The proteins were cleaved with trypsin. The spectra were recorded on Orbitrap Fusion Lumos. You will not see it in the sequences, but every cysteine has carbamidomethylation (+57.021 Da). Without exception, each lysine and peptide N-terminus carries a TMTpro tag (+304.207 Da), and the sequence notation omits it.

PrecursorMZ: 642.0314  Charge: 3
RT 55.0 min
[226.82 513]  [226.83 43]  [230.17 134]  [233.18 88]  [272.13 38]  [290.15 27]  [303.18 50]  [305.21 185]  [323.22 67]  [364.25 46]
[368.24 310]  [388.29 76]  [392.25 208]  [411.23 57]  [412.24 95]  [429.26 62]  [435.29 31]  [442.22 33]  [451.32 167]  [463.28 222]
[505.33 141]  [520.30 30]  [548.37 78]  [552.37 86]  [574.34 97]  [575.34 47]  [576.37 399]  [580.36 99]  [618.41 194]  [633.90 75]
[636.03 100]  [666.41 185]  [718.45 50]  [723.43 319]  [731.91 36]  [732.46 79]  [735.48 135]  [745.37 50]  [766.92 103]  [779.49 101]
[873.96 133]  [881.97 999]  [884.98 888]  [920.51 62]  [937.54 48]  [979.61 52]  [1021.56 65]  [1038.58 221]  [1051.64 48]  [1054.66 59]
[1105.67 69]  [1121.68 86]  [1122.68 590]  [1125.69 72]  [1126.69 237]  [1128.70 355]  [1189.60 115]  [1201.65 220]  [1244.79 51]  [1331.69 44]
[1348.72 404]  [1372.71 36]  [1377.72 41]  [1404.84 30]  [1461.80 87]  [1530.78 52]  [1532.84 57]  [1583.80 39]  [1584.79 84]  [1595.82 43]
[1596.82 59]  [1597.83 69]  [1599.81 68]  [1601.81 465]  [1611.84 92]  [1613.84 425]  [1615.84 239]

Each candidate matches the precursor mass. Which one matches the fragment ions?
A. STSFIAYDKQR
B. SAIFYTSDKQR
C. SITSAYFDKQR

B, peptide SAIFYTSDKQR.

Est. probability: 99%
Explained peaks: 1348.72 = y8+, 576.37 = b3+, 723.43 = b4+, 368.24 = y3++, 463.28 = b2+, 1038.58 = y6+, 1201.65 = y7+, 392.25 = b1+, 305.21 = whole tag, 735.48 = y3+, 1189.60 = b8+, 766.92 = y10++, 636.03 = precursor-H2O+++, 1461.80 = y9+, 548.37 = a3+, 1021.56 = y6-NH3+, 920.51 = y5-NH3+, 1532.84 = y10+, 303.18 = y2+, 718.45 = y3-NH3+, 937.54 = y5+, 364.25 = a1+, 1331.69 = y8-NH3+, 435.29 = a2+